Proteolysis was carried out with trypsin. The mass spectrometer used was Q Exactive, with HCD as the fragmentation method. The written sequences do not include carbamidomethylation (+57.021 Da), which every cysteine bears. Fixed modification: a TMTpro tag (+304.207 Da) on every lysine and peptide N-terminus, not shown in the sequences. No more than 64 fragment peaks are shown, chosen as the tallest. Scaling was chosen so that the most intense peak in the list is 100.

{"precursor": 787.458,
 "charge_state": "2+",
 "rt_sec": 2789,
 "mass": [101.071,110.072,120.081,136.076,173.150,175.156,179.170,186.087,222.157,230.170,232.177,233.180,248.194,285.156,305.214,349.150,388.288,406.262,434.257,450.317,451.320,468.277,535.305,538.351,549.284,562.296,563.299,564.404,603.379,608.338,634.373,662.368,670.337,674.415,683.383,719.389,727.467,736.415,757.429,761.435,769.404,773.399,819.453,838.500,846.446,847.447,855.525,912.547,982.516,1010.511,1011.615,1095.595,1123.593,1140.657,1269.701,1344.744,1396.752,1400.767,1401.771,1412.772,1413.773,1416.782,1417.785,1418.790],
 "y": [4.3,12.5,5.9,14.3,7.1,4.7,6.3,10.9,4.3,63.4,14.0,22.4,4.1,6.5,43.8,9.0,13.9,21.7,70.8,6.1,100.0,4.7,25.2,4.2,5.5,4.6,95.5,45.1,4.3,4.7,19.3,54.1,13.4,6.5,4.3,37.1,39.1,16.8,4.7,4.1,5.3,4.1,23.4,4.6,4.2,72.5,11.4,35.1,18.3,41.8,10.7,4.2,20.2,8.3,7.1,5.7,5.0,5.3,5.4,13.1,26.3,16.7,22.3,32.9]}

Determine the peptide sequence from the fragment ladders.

Precursor record: m/z 787.458 | charge 2+ | neutral mass 1572.901 Da.

Starting from water plus a proton (19.018), the y series reads from the C-terminus:
y1 451.320: +432.302 = K(+304.21)
y2 564.404: +113.084 = L/I
y3 727.467: +163.063 = Y
y4 855.525: +128.058 = Q
y5 912.547: +57.022 = G
y6 1011.615: +99.068 = V
y7 1140.657: +129.042 = E
Step from the final y ion to the whole peptide (MH+): 433.25 = E with the terminal +304.21

b-ion ladder, read starting at the N-terminus, from a single proton (1.007):
b1 434.257: +433.250 = E with the terminal +304.21
b2 563.299: +129.042 = E
b3 662.368: +99.069 = V
b4 719.389: +57.021 = G
b5 847.447: +128.058 = Q
b6 1010.511: +163.064 = Y
b7 1123.593: +113.082 = L/I
From the last b ion up to MH+ less water: 432.31 = K(+304.21)

The spectrum matches EEVGQYLK, whose calculated mass is 1572.901 Da. Note that the steps do not separate L from I.

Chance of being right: 99%
Interpreted peaks: 451.32 y1, 564.40 y2, 727.47 y3, 855.53 y4, 912.55 y5, 1011.62 y6, 1140.66 y7, 434.26 b1, 563.30 b2, 662.37 b3, 719.39 b4, 847.45 b5, 1010.51 b6, 1123.59 b7, 838.50 y4-NH3, 406.26 a1, 535.31 a2, 634.37 a3, 819.45 a5, 982.52 a6, 1095.60 a7, 186.09 int GQ, 285.16 int VGQ, 349.15 int GQY, 101.07 Imm-Q, 136.08 Imm-Y, 305.21 intact tag